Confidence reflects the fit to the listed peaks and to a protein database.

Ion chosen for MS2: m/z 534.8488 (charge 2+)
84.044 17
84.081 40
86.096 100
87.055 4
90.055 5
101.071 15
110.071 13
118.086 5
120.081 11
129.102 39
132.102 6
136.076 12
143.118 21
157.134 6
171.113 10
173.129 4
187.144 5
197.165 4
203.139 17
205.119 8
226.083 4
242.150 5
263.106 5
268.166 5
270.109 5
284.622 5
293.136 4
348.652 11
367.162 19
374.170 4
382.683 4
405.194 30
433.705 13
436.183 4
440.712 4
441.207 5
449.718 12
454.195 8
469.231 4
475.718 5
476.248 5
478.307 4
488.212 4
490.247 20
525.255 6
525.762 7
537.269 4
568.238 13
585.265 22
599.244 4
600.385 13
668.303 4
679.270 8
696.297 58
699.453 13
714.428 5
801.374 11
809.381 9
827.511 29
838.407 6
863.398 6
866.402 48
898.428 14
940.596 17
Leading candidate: KLQVALQRL
Certainty: firm
Modifications: none; Molecular formula: C48H89N15O12; Theoretical neutral mass: 1067.6815 Da; Share of listed intensity explained: 30%; From protein: E3 ubiquitin-protein ligase TRIM22 (TRIM22, Q8IYM9); Species: Homo sapiens; Precursor neutral mass: 1067.683 Da; Order not fixed by the main ion series: A5-R8
Labelled peaks:
  86.10 immonium L/I
  84.08 immonium K-NH3
  827.51 y_7
  84.04 immonium Q-NH3
  940.60 y_8
  101.07 immonium Q
  699.45 y_6
  600.39 y_5
  132.10 y_1
Probable second peptide in the scan: GLPPGDSNQLA (2+), giving y_1 90.06, b_2 171.11, y_2 203.14, b_3 268.17, b_6 537.27, y_8 801.37, b_9 866.40, y_9 898.43

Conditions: In terms of species, the sample is from Homo sapiens. Recorded for this sample: run type: fraction series; strain: SK-N-MC expressing HLA-A*02:01; material: cells; health: Ewing sarcoma; treatment: interferon gamma; dose: 100 IU/mL; time: 24 h; extract: HLA class I peptides (bb7.2 immunoprecipitation); fraction: 1. Measurement was carried out with no protease digestion. Acquired on Orbitrap Fusion with HCD.